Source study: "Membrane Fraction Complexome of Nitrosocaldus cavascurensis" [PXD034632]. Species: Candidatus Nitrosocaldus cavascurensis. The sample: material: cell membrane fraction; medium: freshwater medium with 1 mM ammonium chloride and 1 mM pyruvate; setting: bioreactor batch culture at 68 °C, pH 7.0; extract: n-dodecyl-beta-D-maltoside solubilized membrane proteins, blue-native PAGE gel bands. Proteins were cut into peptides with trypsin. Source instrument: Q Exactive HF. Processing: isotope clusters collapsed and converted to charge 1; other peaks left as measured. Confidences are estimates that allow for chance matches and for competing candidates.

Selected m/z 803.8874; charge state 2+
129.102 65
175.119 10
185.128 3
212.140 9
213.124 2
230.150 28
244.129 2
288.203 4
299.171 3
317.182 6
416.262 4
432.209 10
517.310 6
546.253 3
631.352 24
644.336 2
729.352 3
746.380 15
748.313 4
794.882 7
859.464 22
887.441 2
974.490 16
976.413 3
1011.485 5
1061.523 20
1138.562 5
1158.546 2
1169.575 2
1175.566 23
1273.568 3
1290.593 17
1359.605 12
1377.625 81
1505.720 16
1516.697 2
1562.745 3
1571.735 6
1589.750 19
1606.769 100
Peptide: TKSDNSDLDNTQIR, probability 0.99
PTMs: none | Molecular formula: C63H107N21O28 | Precursor mass error: +0.5 ppm | Intensity explained: 79% | Bond coverage: 13 of 13 | Precursor neutral mass: 1605.760 Da | Residues the ladder does not order: none
Assigned peaks: y1 at 175.12, b2-H2O at 212.14, b2-NH3 at 213.12, b2 at 230.15, y2 at 288.20, b3-H2O at 299.17, b3 at 317.18, y3 at 416.26, b4 at 432.21, y4 at 517.31, b5 at 546.25, y5 at 631.35, y6-NH3 at 729.35, y6 at 746.38, b7 at 748.31, precursor-H2O²⁺ at 794.88, y7 at 859.46, y8 at 974.49, y9 at 1061.52, y10-NH3 at 1158.55, y10 at 1175.57, y11-NH3 at 1273.57, y11 at 1290.59, y12-H2O at 1359.61, y12 at 1377.63, y13 at 1505.72, precursor at 1606.77